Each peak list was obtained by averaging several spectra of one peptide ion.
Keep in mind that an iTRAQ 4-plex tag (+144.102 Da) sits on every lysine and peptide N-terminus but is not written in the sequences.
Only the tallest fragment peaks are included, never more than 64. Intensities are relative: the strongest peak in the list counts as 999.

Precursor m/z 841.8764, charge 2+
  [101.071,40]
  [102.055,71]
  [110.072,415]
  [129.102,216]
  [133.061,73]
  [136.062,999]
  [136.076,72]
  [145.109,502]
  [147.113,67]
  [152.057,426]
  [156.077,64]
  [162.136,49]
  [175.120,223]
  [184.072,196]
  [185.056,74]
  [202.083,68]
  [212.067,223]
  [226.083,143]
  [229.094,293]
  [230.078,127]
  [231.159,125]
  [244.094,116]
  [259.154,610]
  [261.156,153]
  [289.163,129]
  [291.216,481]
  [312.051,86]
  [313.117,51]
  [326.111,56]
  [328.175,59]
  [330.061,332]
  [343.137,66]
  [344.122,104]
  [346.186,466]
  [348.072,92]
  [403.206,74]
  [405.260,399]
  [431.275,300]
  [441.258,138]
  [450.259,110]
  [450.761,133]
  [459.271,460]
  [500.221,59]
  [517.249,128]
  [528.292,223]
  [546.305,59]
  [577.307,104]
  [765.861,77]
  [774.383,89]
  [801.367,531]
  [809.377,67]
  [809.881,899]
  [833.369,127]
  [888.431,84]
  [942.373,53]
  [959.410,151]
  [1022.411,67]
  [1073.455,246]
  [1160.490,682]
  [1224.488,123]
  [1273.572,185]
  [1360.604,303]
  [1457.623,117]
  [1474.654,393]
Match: NSISNNNM(+15.99)MNNNR [low, 55%]; NSISNNNMM(+15.99)NNNR [low, 45%]
Positional isomers that this scan does not fully resolve.
Peak annotations for the first candidate:
809.881: p-CH4SO++
1160.490: y10-CH4SO
259.154: b1
145.109: whole tag
346.186: b2
459.271: b3
1360.604: y12-CH4SO
431.275: a3
1073.455: y9-CH4SO
175.120: y1
528.292: b4-H2O
1273.572: y11-CH4SO
959.410: y8-CH4SO
441.258: b3-H2O
289.163: y2
517.249: y4
833.369: p-NH3++
231.159: a1
1224.488: y10
774.383: b6
888.431: b7
403.206: y3
343.137: NNN internal
546.305: b4
328.175: b2-H2O
500.221: y4-NH3

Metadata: Taxon: Plasmodium falciparum. Fragmentation technique: HCD.